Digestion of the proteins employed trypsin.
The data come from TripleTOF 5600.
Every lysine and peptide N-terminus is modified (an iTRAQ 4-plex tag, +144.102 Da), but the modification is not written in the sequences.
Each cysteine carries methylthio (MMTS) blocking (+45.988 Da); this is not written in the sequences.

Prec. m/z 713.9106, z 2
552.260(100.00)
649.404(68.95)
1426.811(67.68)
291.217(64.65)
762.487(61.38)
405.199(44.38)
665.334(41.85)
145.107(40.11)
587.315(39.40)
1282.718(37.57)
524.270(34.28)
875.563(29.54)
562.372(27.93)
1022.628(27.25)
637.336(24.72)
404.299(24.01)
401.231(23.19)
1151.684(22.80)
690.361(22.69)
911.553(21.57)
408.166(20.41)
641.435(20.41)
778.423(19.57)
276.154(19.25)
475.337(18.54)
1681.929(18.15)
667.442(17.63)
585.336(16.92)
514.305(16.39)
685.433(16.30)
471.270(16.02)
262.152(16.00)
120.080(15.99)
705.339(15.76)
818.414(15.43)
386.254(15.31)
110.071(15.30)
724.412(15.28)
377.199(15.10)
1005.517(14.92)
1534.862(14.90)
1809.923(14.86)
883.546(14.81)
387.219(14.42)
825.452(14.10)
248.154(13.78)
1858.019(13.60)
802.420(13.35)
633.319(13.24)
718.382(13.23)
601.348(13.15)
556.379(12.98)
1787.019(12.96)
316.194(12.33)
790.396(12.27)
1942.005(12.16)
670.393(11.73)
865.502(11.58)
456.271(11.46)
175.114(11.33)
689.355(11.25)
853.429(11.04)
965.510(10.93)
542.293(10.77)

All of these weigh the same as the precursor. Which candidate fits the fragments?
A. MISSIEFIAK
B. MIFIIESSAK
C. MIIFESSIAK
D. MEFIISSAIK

(D)
Matching the b and y ions to the spectrum gives 4 for A, 3 for B, 7 for C and 14 for D.

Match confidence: high
Peak assignments:
  552.260 b3
  649.404 y5
  291.217 y1
  762.487 y6
  405.199 b2
  665.334 b4
  524.270 a3
  875.563 y7
  562.372 y4
  1022.628 y8
  404.299 y2
  1151.684 y9
  778.423 b5
  276.154 b1
  475.337 y3
  120.080 imm. F
  377.199 a2
  1005.517 b8-H2O
  248.154 a1
  316.194 y5-H2O^2+